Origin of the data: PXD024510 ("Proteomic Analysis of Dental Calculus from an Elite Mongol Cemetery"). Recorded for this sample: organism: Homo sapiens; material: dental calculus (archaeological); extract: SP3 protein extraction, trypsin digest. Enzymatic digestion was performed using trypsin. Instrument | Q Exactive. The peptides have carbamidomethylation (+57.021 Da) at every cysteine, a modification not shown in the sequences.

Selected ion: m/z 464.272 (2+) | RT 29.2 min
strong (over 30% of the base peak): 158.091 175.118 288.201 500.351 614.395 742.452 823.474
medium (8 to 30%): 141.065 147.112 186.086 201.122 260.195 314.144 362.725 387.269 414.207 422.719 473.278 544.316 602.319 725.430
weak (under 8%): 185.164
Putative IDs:
1. NAQNLVLR 99%
Modified residues: none; Molecular formula: C39H70N14O12; Explained intensity: 66%; Backbone bonds with an ion: 6 of 7; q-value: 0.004; Neutral mass: 926.529 Da
Fragment annotation: 175.118: y1 +R, 288.201: y2 +L, 387.269: y3 +V, 500.351: y4 +L, 614.395: y5 +N, 742.452: y6 +Q, 186.086: b2 +NA, 314.144: b3 +Q, 725.430: y6-NH3, 158.091: a2